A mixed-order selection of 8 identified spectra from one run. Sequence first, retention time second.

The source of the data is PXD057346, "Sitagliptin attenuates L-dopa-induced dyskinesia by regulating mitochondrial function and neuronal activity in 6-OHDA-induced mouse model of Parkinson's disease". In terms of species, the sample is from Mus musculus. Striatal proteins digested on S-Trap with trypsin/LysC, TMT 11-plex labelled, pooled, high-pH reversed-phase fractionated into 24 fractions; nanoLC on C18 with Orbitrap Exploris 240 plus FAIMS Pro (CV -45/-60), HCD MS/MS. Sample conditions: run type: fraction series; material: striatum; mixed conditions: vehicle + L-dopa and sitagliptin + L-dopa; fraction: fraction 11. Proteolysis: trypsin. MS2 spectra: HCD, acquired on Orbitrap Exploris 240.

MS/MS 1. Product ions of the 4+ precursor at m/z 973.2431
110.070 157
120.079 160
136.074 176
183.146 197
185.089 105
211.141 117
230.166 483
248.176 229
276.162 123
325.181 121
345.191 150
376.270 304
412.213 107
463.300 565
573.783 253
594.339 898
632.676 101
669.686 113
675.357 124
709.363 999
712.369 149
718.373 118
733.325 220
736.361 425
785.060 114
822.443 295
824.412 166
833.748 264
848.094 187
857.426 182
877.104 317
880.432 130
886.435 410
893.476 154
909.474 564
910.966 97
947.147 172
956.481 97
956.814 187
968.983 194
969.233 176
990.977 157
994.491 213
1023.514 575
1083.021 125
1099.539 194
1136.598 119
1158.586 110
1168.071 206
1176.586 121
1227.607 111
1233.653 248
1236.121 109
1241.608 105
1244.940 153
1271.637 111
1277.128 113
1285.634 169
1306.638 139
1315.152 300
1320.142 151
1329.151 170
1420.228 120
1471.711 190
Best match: (tmt)-DC(cam)VEGSLRPLDRPIC(cam)PSLGFASPLNSLDMSK(tmt) (0.99)
Labelled peaks: [(376.270, "y_1 +K(tmt)"), (463.300, "y_2 +S"), (594.339, "y_3 +M"), (709.363, "y_4 +D"), (822.443, "y_5 +L"), (909.474, "y_6 +S"), (1023.514, "y_7 +N"), (1136.598, "y_8 +L"), (1233.653, "y_9 +P"), (345.191, "b_1 +(tmt)-D"), (733.325, "b_4 +C(cam)VE"), (573.783, "b_8²⁺"), (1471.711, "b_11 +PLD"), (736.361, "b_11²⁺"), (1176.586, "b_19²⁺"), (833.748, "b_20³⁺ +F"), (1285.634, "b_21²⁺ +A"), (857.426, "b_21³⁺"), (1329.151, "b_22²⁺ +S"), (886.435, "b_22³⁺"), (956.481, "b_24³⁺ +PL"), (994.491, "b_25³⁺ +N"), (1099.539, "b_28³⁺ +SLD"), (910.966, "b_14-NH3²⁺"), (990.977, "b_15-NH3²⁺"), (1083.021, "b_17-NH3²⁺"), (1168.071, "b_19-NH3²⁺"), (1241.608, "b_20-NH3²⁺"), (1277.128, "b_21-NH3²⁺"), (1320.142, "b_22-H2O²⁺"), (968.983, "p-NH3⁴⁺"), (183.146, "int(PL-CO)"), (185.089, "int(PS)"), (211.141, "int(PL)"), (325.181, "int(PLN)"), (412.213, "int(SPLN)"), (120.079, "immonium F"), (230.166, "cleaved tag"), (956.814, "b_24³⁺ M+1"), (969.233, "p-NH3⁴⁺ M+1")]
Elution time: 95.1 minutes

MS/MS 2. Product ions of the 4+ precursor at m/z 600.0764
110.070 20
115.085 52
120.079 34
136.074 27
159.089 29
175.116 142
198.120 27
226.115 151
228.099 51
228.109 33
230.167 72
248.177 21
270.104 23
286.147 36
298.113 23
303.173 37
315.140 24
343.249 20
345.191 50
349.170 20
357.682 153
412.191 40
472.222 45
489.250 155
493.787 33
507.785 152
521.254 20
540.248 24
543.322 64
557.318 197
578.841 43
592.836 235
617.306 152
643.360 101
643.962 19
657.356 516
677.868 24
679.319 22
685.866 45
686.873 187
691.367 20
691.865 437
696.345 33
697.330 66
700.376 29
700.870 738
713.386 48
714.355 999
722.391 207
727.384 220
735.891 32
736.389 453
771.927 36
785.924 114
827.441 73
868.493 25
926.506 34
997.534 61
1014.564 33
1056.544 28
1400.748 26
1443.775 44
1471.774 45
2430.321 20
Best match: (tmt)-DIGRLTEVAESAVIPQWQR (0.99)
Labelled peaks: [(175.116, "y_1 +R"), (303.173, "y_2 +Q"), (489.250, "y_3 +W"), (617.306, "y_4 +Q"), (714.355, "y_5 +P"), (357.682, "y_5²⁺"), (827.441, "y_6 +I"), (926.506, "y_7 +V"), (345.191, "b_1 +(tmt)-D"), (1014.564, "b_7"), (507.785, "b_7²⁺"), (557.318, "b_8²⁺ +V"), (592.836, "b_9²⁺ +A"), (657.356, "b_10²⁺ +E"), (1400.748, "b_11 +S"), (700.870, "b_11²⁺"), (1471.774, "b_12 +A"), (736.389, "b_12²⁺"), (785.924, "b_13²⁺ +V"), (286.147, "y_2-NH3"), (472.222, "y_3-NH3"), (697.330, "y_5-NH3"), (349.170, "y_5-NH3²⁺"), (868.493, "b_6-NH3"), (997.534, "b_7-NH3"), (691.865, "b_11-H2O²⁺"), (727.384, "b_12-H2O²⁺"), (1443.775, "a_12"), (198.120, "int(PQ-CO)"), (226.115, "int(PQ)"), (315.140, "int(QW)"), (412.191, "int(PQW)"), (540.248, "int(PQWQ)"), (159.089, "immonium W"), (230.167, "cleaved tag")]
Elution time: 93.5 minutes

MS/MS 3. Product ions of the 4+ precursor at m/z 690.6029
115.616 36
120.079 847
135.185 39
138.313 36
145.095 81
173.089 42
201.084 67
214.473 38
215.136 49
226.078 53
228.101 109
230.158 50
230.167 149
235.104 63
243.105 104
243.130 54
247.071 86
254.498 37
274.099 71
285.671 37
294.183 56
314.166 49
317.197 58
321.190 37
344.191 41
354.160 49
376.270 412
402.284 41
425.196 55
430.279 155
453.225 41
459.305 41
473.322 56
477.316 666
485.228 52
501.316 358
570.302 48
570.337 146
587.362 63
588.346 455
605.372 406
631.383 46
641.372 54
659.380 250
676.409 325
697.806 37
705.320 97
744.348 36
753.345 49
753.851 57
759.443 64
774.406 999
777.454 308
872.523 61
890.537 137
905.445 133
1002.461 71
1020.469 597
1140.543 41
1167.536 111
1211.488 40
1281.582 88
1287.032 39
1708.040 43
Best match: (tmt)-SIASADMDFNQLEAFLTAQTK(tmt) (0.99)
Labelled peaks: [(376.270, "y_1 +K(tmt)"), (477.316, "y_2 +T"), (605.372, "y_3 +Q"), (676.409, "y_4 +A"), (777.454, "y_5 +T"), (890.537, "y_6 +L"), (317.197, "b_1 +(tmt)-S"), (430.279, "b_2 +I"), (501.316, "b_3 +A"), (588.346, "b_4 +S"), (659.380, "b_5 +A"), (774.406, "b_6 +D"), (905.445, "b_7 +M"), (1020.469, "b_8 +D"), (1167.536, "b_9 +F"), (1281.582, "b_10 +N"), (459.305, "y_2-H2O"), (230.158, "y_2-H2O²⁺"), (587.362, "y_3-H2O"), (294.183, "y_3-H2O²⁺"), (759.443, "y_5-H2O"), (872.523, "y_6-H2O"), (570.337, "b_4-H2O"), (641.372, "b_5-H2O"), (1002.461, "b_8-H2O"), (402.284, "a_2"), (473.322, "a_3"), (631.383, "a_5"), (145.095, "int(TA-CO)"), (173.089, "int(TA)"), (201.084, "int(EA)"), (215.136, "int(LT)"), (243.105, "int(NQ)"), (243.130, "int(LE)"), (247.071, "int(DM)"), (274.099, "int(SAD)"), (314.166, "int(LEA)"), (485.228, "int(NQLE)"), (120.079, "immonium F"), (230.167, "cleaved tag")]
Elution time: 118.1 minutes

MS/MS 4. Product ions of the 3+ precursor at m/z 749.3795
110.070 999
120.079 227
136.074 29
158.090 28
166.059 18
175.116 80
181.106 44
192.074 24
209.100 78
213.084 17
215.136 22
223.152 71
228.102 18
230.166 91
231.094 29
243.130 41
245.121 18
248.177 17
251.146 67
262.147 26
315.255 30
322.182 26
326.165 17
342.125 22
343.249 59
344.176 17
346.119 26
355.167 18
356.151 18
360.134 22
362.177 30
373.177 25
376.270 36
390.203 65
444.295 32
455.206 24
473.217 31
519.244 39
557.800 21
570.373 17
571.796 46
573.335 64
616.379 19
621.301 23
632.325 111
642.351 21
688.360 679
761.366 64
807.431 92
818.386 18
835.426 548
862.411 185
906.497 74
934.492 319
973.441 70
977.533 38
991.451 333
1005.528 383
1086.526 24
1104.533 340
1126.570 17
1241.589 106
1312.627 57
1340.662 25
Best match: (tmt)-LTEDFVAHLETELEQSR (0.99)
Labelled peaks: [(175.116, "y_1 +R"), (262.147, "y_2 +S"), (390.203, "y_3 +Q"), (519.244, "y_4 +E"), (632.325, "y_5 +L"), (761.366, "y_6 +E"), (862.411, "y_7 +T"), (991.451, "y_8 +E"), (1104.533, "y_9 +L"), (1241.589, "y_10 +H"), (621.301, "y_10²⁺"), (1312.627, "y_11 +A"), (343.249, "b_1 +(tmt)-L"), (444.295, "b_2 +T"), (573.335, "b_3 +E"), (688.360, "b_4 +D"), (835.426, "b_5 +F"), (934.492, "b_6 +V"), (1005.528, "b_7 +A"), (571.796, "b_8²⁺ +H"), (158.090, "y_1-NH3"), (245.121, "y_2-NH3"), (373.177, "y_3-NH3"), (973.441, "y_8-H2O"), (1086.526, "y_9-H2O"), (315.255, "a_1"), (807.431, "a_5"), (906.497, "a_6"), (977.533, "a_7"), (181.106, "int(AH-CO)"), (209.100, "int(AH)"), (213.084, "int(TE-H2O)"), (215.136, "int(LE-CO)"), (223.152, "int(HL-CO)"), (231.094, "int(TE)"), (243.130, "int(LE)"), (251.146, "int(HL)"), (322.182, "int(AHL)"), (326.165, "int(LET-H2O)"), (342.125, "int(ETE-H2O)"), (344.176, "int(LET)"), (346.119, "int(TED)"), (360.134, "int(ETE)"), (473.217, "int(LETE)"), (110.070, "immonium H"), (120.079, "immonium F"), (230.166, "cleaved tag")]
Elution time: 101.2 minutes

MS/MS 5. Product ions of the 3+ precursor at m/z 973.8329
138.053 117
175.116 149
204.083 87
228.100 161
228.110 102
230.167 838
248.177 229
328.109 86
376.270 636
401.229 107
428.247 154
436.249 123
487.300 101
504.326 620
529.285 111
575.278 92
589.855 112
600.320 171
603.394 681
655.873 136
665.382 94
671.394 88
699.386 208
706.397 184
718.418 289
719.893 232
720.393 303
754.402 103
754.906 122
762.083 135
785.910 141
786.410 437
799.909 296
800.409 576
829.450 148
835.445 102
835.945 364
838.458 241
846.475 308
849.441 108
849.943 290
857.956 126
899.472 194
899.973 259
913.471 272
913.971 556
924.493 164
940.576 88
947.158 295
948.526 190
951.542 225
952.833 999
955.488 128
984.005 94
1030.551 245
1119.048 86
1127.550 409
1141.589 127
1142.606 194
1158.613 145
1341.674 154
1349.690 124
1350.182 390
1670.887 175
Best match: (tmt)-GNQAVRLPLMEC(cam)VQM(ox)TQDVQK(tmt) (0.99)
Labelled peaks: [(376.270, "y_1 +K(tmt)"), (504.326, "y_2 +Q"), (603.394, "y_3 +V"), (718.418, "y_4 +D"), (846.475, "y_5 +Q"), (401.229, "b_2 +(tmt)-GN"), (529.285, "b_3 +Q"), (600.320, "b_4 +A"), (699.386, "b_5 +V"), (428.247, "b_6²⁺ +R"), (589.855, "b_9²⁺ +LPL"), (719.893, "b_11²⁺ +ME"), (799.909, "b_12²⁺ +C(cam)"), (849.441, "b_13²⁺ +V"), (913.471, "b_14²⁺ +Q"), (487.300, "y_2-NH3"), (829.450, "y_5-NH3"), (1030.551, "y_7-CH4SO"), (1158.613, "y_8-CH4SO"), (838.458, "b_6-NH3"), (951.542, "b_7-NH3"), (671.394, "a_5"), (230.167, "cleaved tag"), (720.393, "b_11²⁺ M+1"), (913.971, "b_14²⁺ M+1")]
Elution time: 68.0 minutes

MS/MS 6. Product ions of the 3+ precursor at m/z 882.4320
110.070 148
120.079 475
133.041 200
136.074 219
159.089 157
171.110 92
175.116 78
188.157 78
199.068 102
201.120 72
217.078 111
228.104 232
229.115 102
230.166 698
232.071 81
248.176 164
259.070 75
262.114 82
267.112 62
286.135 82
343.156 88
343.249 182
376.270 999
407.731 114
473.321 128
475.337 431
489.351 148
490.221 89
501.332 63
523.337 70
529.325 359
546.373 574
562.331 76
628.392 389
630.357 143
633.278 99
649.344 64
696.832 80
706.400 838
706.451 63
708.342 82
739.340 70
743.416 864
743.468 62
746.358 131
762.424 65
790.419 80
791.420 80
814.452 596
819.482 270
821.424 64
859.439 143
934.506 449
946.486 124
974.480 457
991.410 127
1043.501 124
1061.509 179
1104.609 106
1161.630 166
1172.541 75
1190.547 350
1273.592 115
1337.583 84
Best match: (tmt)-LWVDAC(cam)SEM(ox)FGGLDIC(cam)AVK(tmt) (0.99)
Labelled peaks: [(376.270, "y_1 +K(tmt)"), (475.337, "y_2 +V"), (546.373, "y_3 +A"), (706.400, "y_4 +C(cam)"), (819.482, "y_5 +I"), (934.506, "y_6 +D"), (1104.609, "y_8 +GL"), (1161.630, "y_9 +G"), (343.249, "b_1 +(tmt)-L"), (529.325, "b_2 +W"), (628.392, "b_3 +V"), (743.416, "b_4 +D"), (814.452, "b_5 +A"), (974.480, "b_6 +C(cam)"), (1061.509, "b_7 +S"), (1190.547, "b_8 +E"), (1337.583, "b_9 +M(ox)"), (1043.501, "b_7-H2O"), (1172.541, "b_8-H2O"), (1273.592, "b_9-CH4SO"), (501.332, "a_2"), (946.486, "a_6"), (171.110, "int(GL)"), (199.068, "int(SE-H2O)"), (201.120, "int(LD-CO)"), (217.078, "int(SE)"), (229.115, "int(LD)"), (232.071, "int(AC(cam))"), (262.114, "int(FGG)"), (286.135, "int(VDA)"), (343.156, "int(GGLD)"), (120.079, "immonium F"), (133.041, "immonium C(cam)"), (159.089, "immonium W"), (230.166, "cleaved tag")]
Elution time: 110.1 minutes

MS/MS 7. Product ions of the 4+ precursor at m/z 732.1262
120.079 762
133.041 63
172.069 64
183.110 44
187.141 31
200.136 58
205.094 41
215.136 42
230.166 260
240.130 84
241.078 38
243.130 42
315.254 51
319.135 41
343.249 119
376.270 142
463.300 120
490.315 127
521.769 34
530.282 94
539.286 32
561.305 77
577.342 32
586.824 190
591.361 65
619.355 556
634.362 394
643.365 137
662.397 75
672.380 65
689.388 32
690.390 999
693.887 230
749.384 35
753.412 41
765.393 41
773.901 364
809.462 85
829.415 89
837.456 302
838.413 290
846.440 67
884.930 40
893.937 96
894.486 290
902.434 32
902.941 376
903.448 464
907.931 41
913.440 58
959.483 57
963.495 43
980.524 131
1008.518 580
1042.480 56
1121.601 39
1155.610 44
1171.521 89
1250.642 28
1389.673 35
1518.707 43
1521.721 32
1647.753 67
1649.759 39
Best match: (tmt)-LFEAFGNIEEC(cam)TILRGPDGNSK(tmt) (0.99)
Labelled peaks: [(376.270, "y_1 +K(tmt)"), (463.300, "y_2 +S"), (577.342, "y_3 +N"), (634.362, "y_4 +G"), (749.384, "y_5 +D"), (846.440, "y_6 +P"), (530.282, "y_8²⁺ +RG"), (586.824, "y_9²⁺ +L"), (643.365, "y_10²⁺ +I"), (693.887, "y_11²⁺ +T"), (773.901, "y_12²⁺ +C(cam)"), (902.941, "y_14²⁺ +EE"), (959.483, "y_15²⁺ +I"), (343.249, "b_1 +(tmt)-L"), (490.315, "b_2 +F"), (619.355, "b_3 +E"), (690.390, "b_4 +A"), (837.456, "b_5 +F"), (894.486, "b_6 +G"), (1008.518, "b_7 +N"), (1121.601, "b_8 +I"), (1250.642, "b_9 +E"), (829.415, "y_6-NH3"), (521.769, "y_8-NH3²⁺"), (1155.610, "y_9-NH3"), (765.393, "y_12-NH3²⁺"), (893.937, "y_14-H2O²⁺"), (672.380, "b_4-H2O"), (315.254, "a_1"), (591.361, "a_3"), (662.397, "a_4"), (809.462, "a_5"), (980.524, "a_7"), (172.069, "int(GN)"), (187.141, "int(TI-CO)"), (205.094, "int(FG)"), (215.136, "int(TI)"), (243.130, "int(IE)"), (319.135, "int(FGN)"), (120.079, "immonium F"), (133.041, "immonium C(cam)"), (230.166, "cleaved tag"), (903.448, "y_14²⁺ M+1")]
Elution time: 98.4 minutes

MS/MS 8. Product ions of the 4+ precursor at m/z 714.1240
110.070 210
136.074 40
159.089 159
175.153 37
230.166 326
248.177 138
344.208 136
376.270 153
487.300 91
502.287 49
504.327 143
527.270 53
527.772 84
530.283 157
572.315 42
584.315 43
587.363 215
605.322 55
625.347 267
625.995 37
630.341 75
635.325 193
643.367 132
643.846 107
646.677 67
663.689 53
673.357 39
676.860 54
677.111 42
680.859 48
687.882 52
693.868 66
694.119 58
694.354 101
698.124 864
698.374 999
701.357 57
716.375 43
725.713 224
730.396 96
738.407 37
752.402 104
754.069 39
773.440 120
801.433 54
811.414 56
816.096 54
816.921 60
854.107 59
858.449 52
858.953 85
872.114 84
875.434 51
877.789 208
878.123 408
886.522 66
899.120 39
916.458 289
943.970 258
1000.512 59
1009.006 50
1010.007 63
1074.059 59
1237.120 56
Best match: (tmt)-NWLSADTK(tmt)EERDLWM(ox)QK(tmt) (0.99)
Labelled peaks: [(376.270, "y_1 +K(tmt)"), (504.327, "y_2 +Q"), (646.677, "y_11³⁺"), (344.208, "b_1 +(tmt)-N"), (530.283, "b_2 +W"), (643.367, "b_3 +L"), (730.396, "b_4 +S"), (801.433, "b_5 +A"), (916.458, "b_6 +D"), (687.882, "b_8²⁺ +TK(tmt)"), (752.402, "b_9²⁺ +E"), (816.921, "b_10²⁺ +E"), (635.325, "b_12³⁺ +RD"), (487.300, "y_2-NH3"), (587.363, "y_3-CH4SO"), (886.522, "y_5-CH4SO"), (943.970, "b_12-NH3²⁺"), (1000.512, "b_13-NH3²⁺"), (502.287, "a_2"), (773.440, "a_5"), (698.124, "p-CH4SO⁴⁺"), (159.089, "immonium W"), (230.166, "cleaved tag"), (698.374, "p-CH4SO⁴⁺ M+1")]
Elution time: 66.4 minutes